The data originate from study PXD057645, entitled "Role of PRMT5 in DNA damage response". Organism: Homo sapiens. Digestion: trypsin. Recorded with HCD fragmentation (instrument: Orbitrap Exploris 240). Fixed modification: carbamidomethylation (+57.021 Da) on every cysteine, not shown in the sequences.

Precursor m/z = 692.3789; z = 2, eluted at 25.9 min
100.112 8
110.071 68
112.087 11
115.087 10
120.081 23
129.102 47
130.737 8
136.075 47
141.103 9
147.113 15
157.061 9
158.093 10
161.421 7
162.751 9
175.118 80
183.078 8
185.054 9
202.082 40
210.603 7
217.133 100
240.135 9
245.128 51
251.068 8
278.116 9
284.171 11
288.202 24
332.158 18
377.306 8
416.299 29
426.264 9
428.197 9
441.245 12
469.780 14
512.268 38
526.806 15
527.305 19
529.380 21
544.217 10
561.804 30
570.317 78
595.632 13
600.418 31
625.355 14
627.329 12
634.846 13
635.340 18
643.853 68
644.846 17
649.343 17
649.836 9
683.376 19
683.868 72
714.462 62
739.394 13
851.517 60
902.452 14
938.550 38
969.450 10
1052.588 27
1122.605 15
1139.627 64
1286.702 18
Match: PFSNSHNALKLR - very high, 99%
PTMs: none; Chemical formula: C61H98N20O17; Calculated mass: 1382.7419 Da; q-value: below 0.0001; Source protein: Creatine kinase B-type (CKB, P12277); Organism: Homo sapiens; Precursor neutral mass: 1382.743 Da
Explained peaks: y1 (175.118); y2 (288.202); y3 (416.299); y4 (529.380); y5 (600.418); y6 (714.462); y7 (851.517); y7 2+ (426.264); y8 (938.550); y8 2+ (469.780); y9 (1052.588); y9 2+ (526.806); y10 (1139.627); y10 2+ (570.317); y11 (1286.702); y11 2+ (643.853); b2 (245.128); b3 (332.158); b8 2+ (428.197); y1-NH3 (158.093); y10-NH3 (1122.605); y10-NH3 2+ (561.804); y11-H2O 2+ (634.846); y11-NH3 2+ (635.340); a2 (217.133); precursor-H2O 2+ (683.376); precursor-NH3 2+ (683.868); SN internal (202.082); imm(H) (110.071); imm(R-NH3) (112.087); imm(F) (120.081)